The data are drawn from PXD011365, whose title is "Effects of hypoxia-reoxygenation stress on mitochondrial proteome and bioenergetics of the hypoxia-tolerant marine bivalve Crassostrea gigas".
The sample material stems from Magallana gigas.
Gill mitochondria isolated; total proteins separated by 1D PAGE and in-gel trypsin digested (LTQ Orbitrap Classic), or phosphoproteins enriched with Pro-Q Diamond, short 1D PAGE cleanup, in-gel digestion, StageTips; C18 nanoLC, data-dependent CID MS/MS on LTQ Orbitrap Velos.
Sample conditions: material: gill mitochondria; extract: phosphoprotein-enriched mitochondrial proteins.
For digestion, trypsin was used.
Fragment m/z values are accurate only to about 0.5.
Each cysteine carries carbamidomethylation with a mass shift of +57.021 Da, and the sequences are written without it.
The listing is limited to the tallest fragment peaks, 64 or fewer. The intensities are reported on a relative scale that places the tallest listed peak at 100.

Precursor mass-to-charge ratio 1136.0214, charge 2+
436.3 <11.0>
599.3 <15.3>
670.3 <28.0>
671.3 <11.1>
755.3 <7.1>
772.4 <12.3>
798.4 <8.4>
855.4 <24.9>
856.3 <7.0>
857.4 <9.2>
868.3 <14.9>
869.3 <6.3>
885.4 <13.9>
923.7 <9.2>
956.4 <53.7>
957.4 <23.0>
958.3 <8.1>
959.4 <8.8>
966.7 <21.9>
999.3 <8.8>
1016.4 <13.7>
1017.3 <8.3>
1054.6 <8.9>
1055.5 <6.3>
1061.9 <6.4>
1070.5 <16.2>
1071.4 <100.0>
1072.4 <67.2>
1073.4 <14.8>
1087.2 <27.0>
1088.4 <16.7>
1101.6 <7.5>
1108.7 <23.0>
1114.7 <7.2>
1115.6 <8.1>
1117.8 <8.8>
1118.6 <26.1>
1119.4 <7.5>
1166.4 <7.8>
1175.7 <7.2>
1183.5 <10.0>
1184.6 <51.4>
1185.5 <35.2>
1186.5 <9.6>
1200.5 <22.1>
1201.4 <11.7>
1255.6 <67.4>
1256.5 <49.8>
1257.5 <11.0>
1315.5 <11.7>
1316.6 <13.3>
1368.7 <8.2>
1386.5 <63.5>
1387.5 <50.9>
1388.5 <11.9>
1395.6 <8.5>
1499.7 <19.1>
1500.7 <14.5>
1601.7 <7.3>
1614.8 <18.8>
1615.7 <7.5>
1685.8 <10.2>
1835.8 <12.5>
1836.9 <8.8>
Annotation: 436.3 = y4 | 599.3 = y5 | 670.3 = y6 | 798.4 = y7 | 855.4 = y8 | 956.4 = y9 | 1071.4 = y10 | 1184.6 = y11 | 1255.6 = y12 | 1386.5 = y13 | 1499.7 = y14 | 1614.8 = y15 | 1685.8 = y16 | 772.4 = b7 | 885.4 = b8 | 1016.4 = b9 | 1200.5 = b11 | 1315.5 = b12 | 1601.7 = b15 | 1835.8 = b17 | 1166.4 = y11-H2O | 755.3 = b7-NH3 | 868.3 = b8-NH3 | 999.3 = b9-NH3 | 1183.5 = b11-NH3 | 857.4 = a8 | 1070.5 = b10-NH3 or y20-H2O++ | 671.3 = y6 isotope | 856.3 = y8 isotope | 869.3 = b8-NH3 isotope | 957.4 = y9 isotope | 1017.3 = b9 isotope | 1072.4 = y10 isotope | 1185.5 = y11 isotope | 1201.4 = b11 isotope | 1256.5 = y12 isotope | 1387.5 = y13 isotope | 1500.7 = y14 isotope | 1615.7 = y15 isotope | 1836.9 = b17 isotope
Sequence: IQDNDADIMALDTGQAYFGGR
Certainty: 99%
Cleavages seen: 13 of 20
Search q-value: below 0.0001
Neutral mass: 2270.028 Da